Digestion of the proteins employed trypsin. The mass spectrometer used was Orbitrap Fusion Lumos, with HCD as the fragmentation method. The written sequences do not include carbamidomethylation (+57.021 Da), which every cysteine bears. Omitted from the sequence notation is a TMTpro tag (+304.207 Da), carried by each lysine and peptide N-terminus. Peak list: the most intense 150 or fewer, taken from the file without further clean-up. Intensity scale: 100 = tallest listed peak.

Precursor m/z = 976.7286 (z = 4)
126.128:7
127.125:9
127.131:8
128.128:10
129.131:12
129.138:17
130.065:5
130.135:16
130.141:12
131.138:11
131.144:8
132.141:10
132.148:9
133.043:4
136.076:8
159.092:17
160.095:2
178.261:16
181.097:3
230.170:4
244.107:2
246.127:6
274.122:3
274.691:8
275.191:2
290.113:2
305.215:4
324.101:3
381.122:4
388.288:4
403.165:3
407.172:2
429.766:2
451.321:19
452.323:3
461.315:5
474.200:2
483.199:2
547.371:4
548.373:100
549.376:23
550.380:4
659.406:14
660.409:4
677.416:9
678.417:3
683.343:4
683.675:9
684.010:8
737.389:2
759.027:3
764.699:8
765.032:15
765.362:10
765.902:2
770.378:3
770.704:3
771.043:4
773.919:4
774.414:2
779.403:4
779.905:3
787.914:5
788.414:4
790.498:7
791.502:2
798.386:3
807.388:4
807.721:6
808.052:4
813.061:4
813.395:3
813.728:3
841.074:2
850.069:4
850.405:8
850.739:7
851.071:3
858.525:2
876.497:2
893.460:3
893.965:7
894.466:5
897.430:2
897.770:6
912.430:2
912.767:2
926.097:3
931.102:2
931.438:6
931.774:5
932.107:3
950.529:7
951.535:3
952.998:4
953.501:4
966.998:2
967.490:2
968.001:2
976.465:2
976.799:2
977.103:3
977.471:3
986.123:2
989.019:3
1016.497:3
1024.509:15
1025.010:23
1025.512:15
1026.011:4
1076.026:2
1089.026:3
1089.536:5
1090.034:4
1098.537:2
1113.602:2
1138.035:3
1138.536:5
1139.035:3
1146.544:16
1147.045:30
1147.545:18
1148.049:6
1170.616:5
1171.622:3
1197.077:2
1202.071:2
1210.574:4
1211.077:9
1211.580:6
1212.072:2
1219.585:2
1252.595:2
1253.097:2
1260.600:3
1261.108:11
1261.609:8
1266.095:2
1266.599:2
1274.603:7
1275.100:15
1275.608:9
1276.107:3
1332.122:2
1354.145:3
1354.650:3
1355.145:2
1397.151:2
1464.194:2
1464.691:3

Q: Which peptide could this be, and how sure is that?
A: RPGSRPWCATTPNFDEDQQWGYCLEPK
Assignment confidence: high

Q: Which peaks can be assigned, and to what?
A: 548.373 y2; 1147.045 b17 2+ isotope; 1025.010 b15 2+ isotope; 549.376 y2 isotope; 451.321 y1; 1147.545 b17 2+ 2nd isotope; 129.138 tag reporter; 159.092 immonium W; 1146.544 b17 2+; 130.135 tag reporter; 765.032 b17 3+ isotope; 1024.509 b15 2+; 1275.100 b19 2+ isotope; 1025.512 b15 2+ 2nd isotope; 659.406 y3-H2O; 130.141 tag reporter; 129.131 tag reporter; 131.138 tag reporter; 128.128 tag reporter; 132.141 tag reporter; 765.362 b17 3+ 2nd isotope; 1211.077 b18 2+ isotope; 1275.608 b19 2+ 2nd isotope; 677.416 y3; 127.125 tag reporter; 683.675 b15 3+ isotope; 132.148 tag reporter; 764.699 b17 3+; 850.405 b19 3+ isotope; 684.010 b15 3+ 2nd isotope; 131.144 tag reporter; 136.076 immonium Y; 274.691 y2 2+; 127.131 tag reporter; 790.498 y4; 126.128 tag reporter; 950.529 y5; 893.965 b13 2+ isotope; 1274.603 b19 2+; 850.739 b19 3+ 2nd isotope; 246.127 int CL-CO; 1148.049 b17 2+ 3rd isotope; 931.438 b21 3+ isotope; 807.721 b18 3+ isotope; 1211.580 b18 2+ 2nd isotope; 1170.616 y7; 1089.536 b16 2+ isotope; 787.914 b11 2+; 931.774 b21 3+ 2nd isotope; 1138.536 b17-NH3 2+ isotope; 461.315 b1; 894.466 b13 2+ 2nd isotope; 1090.034 b16 2+ 2nd isotope; 1210.574 b18 2+; 808.052 b18 3+ 2nd isotope; 779.403 b11-NH3 2+; 660.409 y3-H2O isotope; 381.122 int GYC; 305.215 intact tag; 788.414 b11 2+ isotope; 133.043 immonium C(cam); 807.388 b18 3+; 1026.011 b15 2+ 3rd isotope; 850.069 b19 3+; 683.343 b15 3+; 550.380 y2 2nd isotope; 893.460 b13 2+; 452.323 y1 isotope; 851.071 b19 3+ 3rd isotope; 1138.035 b17-NH3 2+; 678.417 y3 isotope; 324.101 int YC; 403.165 int CLE; 779.905 b11-NH3 2+ isotope; 1171.622 y7 isotope; 274.122 int CL; 1276.107 b19 2+ 3rd isotope; 1089.026 b16 2+; 1139.035 b17-NH3 2+ 2nd isotope; 951.535 y5 isotope; 932.107 b21 3+ 3rd isotope; 966.998 b14 2+; 1266.599 b19-NH3 2+ isotope; 791.502 y4 isotope; 244.107 int WG; 1212.072 b18 2+ 3rd isotope; 429.766 b5 2+; 737.389 b10 2+; 931.102 b21 3+; 160.095 immonium W isotope; 275.191 y2 2+ isotope; 1202.071 b18-NH3 2+; 858.525 b5; 1266.095 b19-NH3 2+; 474.200 int PNFD; 1113.602 y6; 407.172 int WGY

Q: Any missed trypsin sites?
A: None present.

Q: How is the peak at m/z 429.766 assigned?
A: Ion: b5 2+. m/z: 429.766. Corresponds to the first 5 residues (RPGSR), charge 2+.

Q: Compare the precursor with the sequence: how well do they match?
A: The error is +2.5 ppm relative to the theoretical m/z of 976.7261.